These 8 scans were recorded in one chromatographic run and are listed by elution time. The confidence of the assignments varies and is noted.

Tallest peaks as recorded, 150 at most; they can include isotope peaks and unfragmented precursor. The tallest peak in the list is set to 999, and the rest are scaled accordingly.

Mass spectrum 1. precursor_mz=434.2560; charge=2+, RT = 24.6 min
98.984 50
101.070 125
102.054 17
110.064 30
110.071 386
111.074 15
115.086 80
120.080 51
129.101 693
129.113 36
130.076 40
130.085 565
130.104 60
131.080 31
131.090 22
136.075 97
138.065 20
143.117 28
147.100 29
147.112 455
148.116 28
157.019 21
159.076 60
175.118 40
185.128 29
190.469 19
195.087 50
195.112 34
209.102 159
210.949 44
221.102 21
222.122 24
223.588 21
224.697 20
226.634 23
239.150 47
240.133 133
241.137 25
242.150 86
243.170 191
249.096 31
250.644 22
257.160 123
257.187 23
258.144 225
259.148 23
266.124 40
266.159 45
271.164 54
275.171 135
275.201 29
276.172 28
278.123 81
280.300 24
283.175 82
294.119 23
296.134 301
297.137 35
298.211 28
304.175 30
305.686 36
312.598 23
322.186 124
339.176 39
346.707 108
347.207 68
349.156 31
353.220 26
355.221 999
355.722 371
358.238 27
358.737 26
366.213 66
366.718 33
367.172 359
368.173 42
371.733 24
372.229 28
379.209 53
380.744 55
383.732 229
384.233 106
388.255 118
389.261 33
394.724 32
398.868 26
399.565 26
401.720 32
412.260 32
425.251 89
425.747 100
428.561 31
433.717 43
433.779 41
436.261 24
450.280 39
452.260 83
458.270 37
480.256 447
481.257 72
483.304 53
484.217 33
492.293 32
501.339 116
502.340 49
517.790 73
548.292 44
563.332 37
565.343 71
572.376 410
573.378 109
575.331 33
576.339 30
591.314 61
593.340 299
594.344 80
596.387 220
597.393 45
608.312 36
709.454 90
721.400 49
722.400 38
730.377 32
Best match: TGHAIIQK
Est. probability: 0.99
Not ruled out: nothing close
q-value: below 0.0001
Peak identities: immonium Q 101.070 | immonium H 110.071 | immonium H M+1 111.074 | y_1-H2O 129.101 | y_1-NH3 130.085 | y_1-NH3 M+1 131.090 | y_1 147.112 | y_1 M+1 148.116 | b_2 159.076 | int(AI) 185.128 | int(GH) 195.087 | int(HA) 209.102 | int(IQ) 242.150 | y_2-H2O 257.160 | y_2-NH3 258.144 | y_2-NH3 M+1 259.148 | int(GHA) 266.124 | y_2 275.171 | y_2 M+1 276.172 | b_3-H2O 278.123 | b_3 296.134 | b_3 M+1 297.137 | int(AII) 298.211 | int(HAI) 322.186 | a_4 339.176 | y_6-NH3++ 346.707 | y_6-NH3++ M+1 347.207 | y_6++ 355.221 | y_6++ M+1 355.722 | b_4 367.172 | b_4 M+1 368.173 | int(GHAI) 379.209 | y_7++ 383.732 | y_7++ M+1 384.233 | y_3 388.255 | y_3 M+1 389.261 | prec-H2O++ 425.251 | a_5 452.260 | b_5 480.256 | b_5 M+1 481.257 | y_4 501.339 | y_4 M+1 502.340 | a_6 565.343 | y_5 572.376 | y_5 M+1 573.378 | b_6-H2O 575.331 | b_6 593.340 | b_6 M+1 594.344 | b_7 721.400 | b_7 M+1 722.400

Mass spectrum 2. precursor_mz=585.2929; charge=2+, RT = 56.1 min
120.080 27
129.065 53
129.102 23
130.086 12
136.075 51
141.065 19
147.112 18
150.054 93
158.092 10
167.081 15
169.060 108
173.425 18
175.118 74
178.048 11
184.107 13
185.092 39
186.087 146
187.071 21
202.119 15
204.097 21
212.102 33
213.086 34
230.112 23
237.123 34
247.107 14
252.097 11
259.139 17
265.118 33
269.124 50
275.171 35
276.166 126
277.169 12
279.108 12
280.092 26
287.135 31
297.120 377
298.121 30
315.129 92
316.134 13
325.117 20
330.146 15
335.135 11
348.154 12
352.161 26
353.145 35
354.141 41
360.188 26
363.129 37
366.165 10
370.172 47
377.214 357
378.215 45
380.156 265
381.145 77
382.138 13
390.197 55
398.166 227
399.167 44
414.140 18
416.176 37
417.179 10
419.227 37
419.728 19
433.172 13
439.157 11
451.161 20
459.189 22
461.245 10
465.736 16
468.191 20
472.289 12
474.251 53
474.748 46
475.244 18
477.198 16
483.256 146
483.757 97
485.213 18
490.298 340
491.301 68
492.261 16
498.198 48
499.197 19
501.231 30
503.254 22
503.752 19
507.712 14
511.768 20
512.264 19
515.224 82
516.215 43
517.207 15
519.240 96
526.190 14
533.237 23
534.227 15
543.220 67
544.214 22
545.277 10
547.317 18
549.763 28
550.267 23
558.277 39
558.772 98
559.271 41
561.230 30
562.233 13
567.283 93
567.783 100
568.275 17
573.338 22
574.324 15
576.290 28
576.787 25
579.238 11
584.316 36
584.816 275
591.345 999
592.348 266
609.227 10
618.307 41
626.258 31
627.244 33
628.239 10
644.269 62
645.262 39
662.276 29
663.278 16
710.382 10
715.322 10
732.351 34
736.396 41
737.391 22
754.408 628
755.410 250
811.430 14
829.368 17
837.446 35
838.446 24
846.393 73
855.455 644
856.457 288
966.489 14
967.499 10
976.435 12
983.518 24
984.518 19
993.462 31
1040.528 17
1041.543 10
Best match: EGQTYTLTTR
Est. probability: 0.99
Not ruled out: nothing close
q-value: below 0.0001
Peak identities: immonium Y 136.075 | y_1-NH3 158.092 | b_2-H2O 169.060 | y_1 175.118 | int(GQ) 186.087 | b_2 187.071 | int(QT-CO) 202.119 | int(QT-H2O) 212.102 | int(QT) 230.112 | int(TY-CO) 237.123 | int(TY-H2O) 247.107 | y_2-NH3 259.139 | int(TY) 265.118 | y_2 276.166 | y_2 M+1 277.169 | a_3 287.135 | b_3-H2O 297.120 | b_3-H2O M+1 298.121 | b_3 315.129 | b_3 M+1 316.134 | int(TYT-H2O) 348.154 | y_3-NH3 360.188 | int(TYT) 366.165 | y_3 377.214 | y_3 M+1 378.215 | b_4-H2O 398.166 | b_4-H2O M+1 399.167 | b_4 416.176 | b_4 M+1 417.179 | y_7-H2O++ 419.227 | y_7-H2O++ M+1 419.728 | y_4-H2O 472.289 | y_8-H2O++ 483.256 | y_8-H2O++ M+1 483.757 | y_4 490.298 | y_4 M+1 491.301 | y_8++ 492.261 | y_9-H2O++ 511.768 | b_5-H2O 561.230 | b_5-H2O M+1 562.233 | y_5-H2O 573.338 | y_5-NH3 574.324 | prec-H2O++ 576.290 | prec-H2O++ M+1 576.787 | b_5 579.238 | y_5 591.345 | y_5 M+1 592.348 | b_6-H2O 662.276 | b_6-H2O M+1 663.278 | y_6-H2O 736.396 | y_6 754.408 | y_6 M+1 755.410 | y_7-H2O 837.446 | y_7-H2O M+1 838.446 | y_7 855.455 | y_7 M+1 856.457 | y_8-NH3 966.489 | y_8-NH3 M+1 967.499 | y_8 983.518 | y_8 M+1 984.518 | y_9 1040.528

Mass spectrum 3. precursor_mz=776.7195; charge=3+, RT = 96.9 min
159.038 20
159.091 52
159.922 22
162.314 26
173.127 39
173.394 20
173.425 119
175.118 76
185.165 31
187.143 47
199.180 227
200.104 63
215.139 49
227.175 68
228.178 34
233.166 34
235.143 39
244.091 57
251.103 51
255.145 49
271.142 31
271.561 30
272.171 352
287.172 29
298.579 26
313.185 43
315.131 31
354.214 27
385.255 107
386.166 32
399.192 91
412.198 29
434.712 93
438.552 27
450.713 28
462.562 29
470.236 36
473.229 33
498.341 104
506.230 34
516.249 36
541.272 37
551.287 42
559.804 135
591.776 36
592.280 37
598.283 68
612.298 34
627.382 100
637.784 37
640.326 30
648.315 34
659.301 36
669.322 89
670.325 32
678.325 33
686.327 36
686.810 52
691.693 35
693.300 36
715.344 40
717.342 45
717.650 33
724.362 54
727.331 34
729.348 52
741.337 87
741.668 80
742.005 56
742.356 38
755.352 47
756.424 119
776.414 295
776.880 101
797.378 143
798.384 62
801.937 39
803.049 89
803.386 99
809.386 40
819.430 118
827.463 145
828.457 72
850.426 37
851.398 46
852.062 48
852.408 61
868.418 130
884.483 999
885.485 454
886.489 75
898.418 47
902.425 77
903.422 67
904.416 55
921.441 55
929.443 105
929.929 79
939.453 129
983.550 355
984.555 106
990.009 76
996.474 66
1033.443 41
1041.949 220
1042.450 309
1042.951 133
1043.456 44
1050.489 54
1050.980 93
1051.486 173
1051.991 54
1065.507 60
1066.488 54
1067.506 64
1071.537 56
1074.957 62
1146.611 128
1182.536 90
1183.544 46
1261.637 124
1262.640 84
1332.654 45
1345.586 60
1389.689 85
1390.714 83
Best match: GPKADEAQAAGADYVGAEELIPR
Est. probability: 0.99
Not ruled out: nothing close
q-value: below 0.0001
Peak identities: y_1 175.118 | int(LI-CO) 199.180 | int(AQ) 200.104 | int(LI) 227.175 | int(GAD) 244.091 | y_2-NH3 255.145 | int(AQA) 271.142 | y_2 272.171 | int(AGAD) 315.131 | b_4 354.214 | y_3 385.255 | b_8++ 399.192 | b_9++ 434.712 | b_10++ 470.236 | y_4 498.341 | b_13++ 591.776 | b_13++ M+1 592.280 | b_6 598.283 | int(PKADEA) 612.298 | y_5 627.382 | b_7 669.322 | b_7 M+1 670.325 | y_6 756.424 | b_8 797.378 | b_8 M+1 798.384 | y_7 827.463 | b_18++ 851.398 | b_9 868.418 | y_8 884.483 | y_8 M+1 885.485 | y_8 M+2 886.489 | b_10-H2O 921.441 | b_10 939.453 | y_9 983.550 | y_9 M+1 984.555 | b_11 996.474 | b_12-NH3 1050.489 | b_12 1067.506 | y_10 1146.611 | b_13 1182.536 | b_13 M+1 1183.544 | y_11 1261.637 | y_11 M+1 1262.640 | b_14 1345.586 | y_13 1389.689

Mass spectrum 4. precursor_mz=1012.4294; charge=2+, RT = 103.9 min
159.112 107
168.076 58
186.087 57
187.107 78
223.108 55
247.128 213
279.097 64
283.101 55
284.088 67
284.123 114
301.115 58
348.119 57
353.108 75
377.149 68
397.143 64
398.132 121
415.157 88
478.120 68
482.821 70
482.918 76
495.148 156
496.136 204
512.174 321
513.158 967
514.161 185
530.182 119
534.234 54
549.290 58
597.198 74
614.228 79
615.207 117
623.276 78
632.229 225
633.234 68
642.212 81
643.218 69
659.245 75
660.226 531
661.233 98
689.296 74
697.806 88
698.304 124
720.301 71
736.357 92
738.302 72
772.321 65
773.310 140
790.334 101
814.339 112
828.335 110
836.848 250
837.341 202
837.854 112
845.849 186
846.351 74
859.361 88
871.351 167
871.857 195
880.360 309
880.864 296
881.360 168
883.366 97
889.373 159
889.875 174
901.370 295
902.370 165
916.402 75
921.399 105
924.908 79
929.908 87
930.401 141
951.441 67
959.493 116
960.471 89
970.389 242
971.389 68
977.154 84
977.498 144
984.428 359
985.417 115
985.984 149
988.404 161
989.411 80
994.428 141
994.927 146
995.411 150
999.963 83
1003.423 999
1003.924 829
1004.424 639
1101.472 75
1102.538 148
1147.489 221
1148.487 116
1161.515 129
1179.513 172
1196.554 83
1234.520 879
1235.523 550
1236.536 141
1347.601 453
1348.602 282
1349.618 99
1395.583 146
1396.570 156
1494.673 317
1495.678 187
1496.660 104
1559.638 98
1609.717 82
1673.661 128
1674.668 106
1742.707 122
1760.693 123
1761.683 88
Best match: QGDNDFLSYRTDYDSVE
Est. probability: 0.99
Not ruled out: nothing close
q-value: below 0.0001; Species: Enterocloster citroniae
Peak identities: int(SV-CO) 159.112 | b_2-H2O 168.076 | b_2 186.087 | int(SV) 187.107 | y_2 247.128 | int(DY) 279.097 | b_3-H2O 283.101 | b_3-NH3 284.088 | b_3 301.115 | b_4-H2O 397.143 | b_4-NH3 398.132 | b_4 415.157 | b_5-H2O 512.174 | b_5-NH3 513.158 | b_5-NH3 M+1 514.161 | b_5 530.182 | b_6-H2O 659.245 | b_6-NH3 660.226 | b_6-NH3 M+1 661.233 | b_12-H2O++ 697.806 | b_12-NH3++ 698.304 | b_7-H2O 772.321 | b_7-NH3 773.310 | b_7 790.334 | y_7 828.335 | b_14-H2O++ 836.848 | b_14++ 845.849 | b_14++ M+1 846.351 | b_8-H2O 859.361 | b_15-H2O++ 880.360 | b_15-H2O++ M+1 880.864 | b_15-H2O++ M+2 881.360 | b_15++ 889.373 | b_15++ M+1 889.875 | b_16-H2O++ 929.908 | b_16-NH3++ 930.401 | y_8 984.428 | prec-H2O++ 1003.423 | prec-H2O++ M+1 1003.924 | prec-H2O++ M+2 1004.424 | y_9 1147.489 | y_9 M+1 1148.487 | b_10-NH3 1179.513 | y_10 1234.520 | y_10 M+1 1235.523 | y_10 M+2 1236.536 | y_11 1347.601 | y_11 M+1 1348.602 | b_12-NH3 1395.583 | y_12 1494.673 | y_12 M+1 1495.678 | y_13 1609.717 | b_14-NH3 1673.661 | b_14-NH3 M+1 1674.668 | b_15-NH3 1760.693 | b_15-NH3 M+1 1761.683

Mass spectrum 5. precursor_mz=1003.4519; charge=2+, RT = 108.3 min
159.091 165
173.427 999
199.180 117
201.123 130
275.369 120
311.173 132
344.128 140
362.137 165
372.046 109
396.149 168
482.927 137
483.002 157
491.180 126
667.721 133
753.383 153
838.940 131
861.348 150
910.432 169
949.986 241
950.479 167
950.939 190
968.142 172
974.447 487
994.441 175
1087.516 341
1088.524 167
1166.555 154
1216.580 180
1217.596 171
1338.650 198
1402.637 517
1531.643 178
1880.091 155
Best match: LSC[+58.0055]LEGEEISDTYM[+15.9949]TLK
Est. probability: 0.90
Not ruled out: nothing close
Species: Enterocloster hominis
Peak identities: b_2 201.123 | b_3-H2O 344.128 | b_3 362.137 | int(SC[+58.0055]LE) 491.180 | y_8 974.447 | prec-H2O++ 994.441 | y_10 1216.580 | y_12 1402.637

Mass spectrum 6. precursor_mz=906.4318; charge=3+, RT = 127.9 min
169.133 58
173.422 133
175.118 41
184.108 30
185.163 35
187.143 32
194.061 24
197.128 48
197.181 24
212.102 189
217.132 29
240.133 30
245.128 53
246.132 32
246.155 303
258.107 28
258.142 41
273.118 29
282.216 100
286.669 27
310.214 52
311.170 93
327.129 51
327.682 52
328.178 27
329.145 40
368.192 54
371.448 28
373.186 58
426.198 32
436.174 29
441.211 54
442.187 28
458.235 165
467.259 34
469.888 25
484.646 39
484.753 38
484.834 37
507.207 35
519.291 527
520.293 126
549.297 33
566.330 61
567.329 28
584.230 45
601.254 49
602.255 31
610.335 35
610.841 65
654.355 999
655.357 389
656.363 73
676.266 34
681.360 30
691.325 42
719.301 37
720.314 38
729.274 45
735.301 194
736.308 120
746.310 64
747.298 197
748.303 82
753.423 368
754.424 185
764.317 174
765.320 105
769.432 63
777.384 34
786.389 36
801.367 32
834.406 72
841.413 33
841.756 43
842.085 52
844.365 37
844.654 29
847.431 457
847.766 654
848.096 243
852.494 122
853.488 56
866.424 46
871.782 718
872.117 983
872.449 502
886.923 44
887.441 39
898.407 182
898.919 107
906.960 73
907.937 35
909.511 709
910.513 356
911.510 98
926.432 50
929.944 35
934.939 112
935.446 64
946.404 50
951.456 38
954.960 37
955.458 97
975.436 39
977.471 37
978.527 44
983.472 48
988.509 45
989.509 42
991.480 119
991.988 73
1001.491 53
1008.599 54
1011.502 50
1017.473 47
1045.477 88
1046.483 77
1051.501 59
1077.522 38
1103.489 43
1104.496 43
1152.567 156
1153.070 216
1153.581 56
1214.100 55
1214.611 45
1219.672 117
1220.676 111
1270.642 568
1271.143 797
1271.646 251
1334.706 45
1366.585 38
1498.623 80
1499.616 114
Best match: AGAESANYPFC[+58.0055]TIDPNVGVVPVPDAR
Est. probability: 0.90
Not ruled out: nothing close
Species: [Clostridium] asparagiforme
Peak identities: y_1 175.118 | y_2 246.155 | int(GAE) 258.107 | int(SAN) 273.118 | int(PNV) 311.170 | int(DPN) 327.129 | y_6++ 327.682 | b_4 329.145 | int(PNVG) 368.192 | int(DPNV) 426.198 | y_4-NH3 441.211 | y_4 458.235 | int(PNVGV) 467.259 | int(PNVGVV) 566.330 | int(PNVGVV) M+1 567.329 | b_7-NH3 584.230 | b_7 601.254 | b_7 M+1 602.255 | y_12++ 610.335 | y_6 654.355 | y_6 M+1 655.357 | y_6 M+2 656.363 | int(PFC[+58.0055]TID) 735.301 | int(PFC[+58.0055]TID) M+1 736.308 | b_8-H2O 746.310 | b_8-NH3 747.298 | b_8-NH3 M+1 748.303 | y_7 753.423 | y_7 M+1 754.424 | b_8 764.317 | b_8 M+1 765.320 | y_8 852.494 | y_9 909.511 | y_9 M+1 910.513 | y_9 M+2 911.510 | y_12 1219.672 | y_12 M+1 1220.676 | y_13 1334.706 | b_14 1498.623 | b_14 M+1 1499.616

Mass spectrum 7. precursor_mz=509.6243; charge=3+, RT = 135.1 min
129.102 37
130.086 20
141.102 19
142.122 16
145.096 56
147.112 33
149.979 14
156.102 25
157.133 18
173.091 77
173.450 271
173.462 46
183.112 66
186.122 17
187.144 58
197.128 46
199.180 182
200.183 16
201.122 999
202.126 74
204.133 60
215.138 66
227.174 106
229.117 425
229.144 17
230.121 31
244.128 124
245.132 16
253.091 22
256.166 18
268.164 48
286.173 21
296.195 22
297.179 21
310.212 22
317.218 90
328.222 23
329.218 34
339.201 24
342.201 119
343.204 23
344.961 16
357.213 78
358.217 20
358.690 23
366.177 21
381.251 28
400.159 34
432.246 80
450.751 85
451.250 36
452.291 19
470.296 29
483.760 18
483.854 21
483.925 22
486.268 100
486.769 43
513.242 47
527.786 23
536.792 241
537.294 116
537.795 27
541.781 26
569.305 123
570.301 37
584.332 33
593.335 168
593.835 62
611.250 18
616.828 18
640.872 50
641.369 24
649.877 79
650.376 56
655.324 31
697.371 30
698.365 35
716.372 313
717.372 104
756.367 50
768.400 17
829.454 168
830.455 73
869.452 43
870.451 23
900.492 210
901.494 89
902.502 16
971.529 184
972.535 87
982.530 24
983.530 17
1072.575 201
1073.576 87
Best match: DLLLTAAIFHDIGK
Est. probability: 0.50
Not ruled out: DLLITAAIFHDLGK, probability 0.50
The sequence fits with Ile and with Leu.
Peak identities for the first candidate: y_1-H2O 129.102 | y_1-NH3 130.086 | int(TA-CO) 145.096 | y_1 147.112 | int(TA) 173.091 | y_2-H2O 186.122 | int(LT-CO) 187.144 | int(LT-H2O) 197.128 | int(LL-CO) 199.180 | int(LL-CO) M+1 200.183 | a_2 201.122 | a_2 M+1 202.126 | y_2 204.133 | int(LT) 215.138 | int(LL) 227.174 | b_2 229.117 | b_2 M+1 230.121 | int(TAA) 244.128 | int(TAA) M+1 245.132 | int(HD) 253.091 | int(AAI) 256.166 | int(LTA-H2O) 268.164 | int(LTA) 286.173 | int(LLT-H2O) 310.212 | y_3 317.218 | int(LLT) 328.222 | b_3 342.201 | b_3 M+1 343.204 | int(LTAA) 357.213 | int(LTAA) M+1 358.217 | y_6++ 358.690 | int(HDI) 366.177 | int(FHD) 400.159 | y_4 432.246 | y_8++ 450.751 | y_8++ M+1 451.250 | y_9++ 486.268 | y_9++ M+1 486.769 | int(IFHD) 513.242 | y_10-H2O++ 527.786 | y_10++ 536.792 | y_10++ M+1 537.294 | y_10++ M+2 537.795 | y_5 569.305 | y_11-H2O++ 584.332 | y_11++ 593.335 | y_11++ M+1 593.835 | y_12-H2O++ 640.872 | y_12-H2O++ M+1 641.369 | y_12++ 649.877 | y_12++ M+1 650.376 | y_6-H2O 698.365 | y_6 716.372 | y_6 M+1 717.372 | y_7 829.454 | y_7 M+1 830.455 | y_8 900.492 | y_8 M+1 901.494 | y_8 M+2 902.502 | y_9 971.529 | y_9 M+1 972.535 | y_10 1072.575 | y_10 M+1 1073.576

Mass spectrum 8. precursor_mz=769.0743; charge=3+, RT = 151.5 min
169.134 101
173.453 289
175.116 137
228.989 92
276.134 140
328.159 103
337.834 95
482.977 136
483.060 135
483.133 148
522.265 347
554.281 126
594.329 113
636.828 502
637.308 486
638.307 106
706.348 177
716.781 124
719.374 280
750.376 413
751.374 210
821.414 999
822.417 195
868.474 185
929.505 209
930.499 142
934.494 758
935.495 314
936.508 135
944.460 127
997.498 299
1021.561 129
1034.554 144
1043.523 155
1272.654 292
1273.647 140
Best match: FQDSKLPLVDEVIALDAEFR
Est. probability: 0.90
Not ruled out: nothing close
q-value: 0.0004
Peak identities: y_1 175.116 | b_2 276.134 | y_4 522.265 | int(PLVDE) 554.281 | b_11++ 636.828 | b_6 719.374 | y_6 750.376 | y_6 M+1 751.374 | y_7 821.414 | y_7 M+1 822.417 | b_8 929.505 | y_8 934.494 | y_8 M+1 935.495 | b_11 1272.654 | b_11 M+1 1273.647

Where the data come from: Protease used: trypsin. These spectra were measured on Orbitrap Fusion.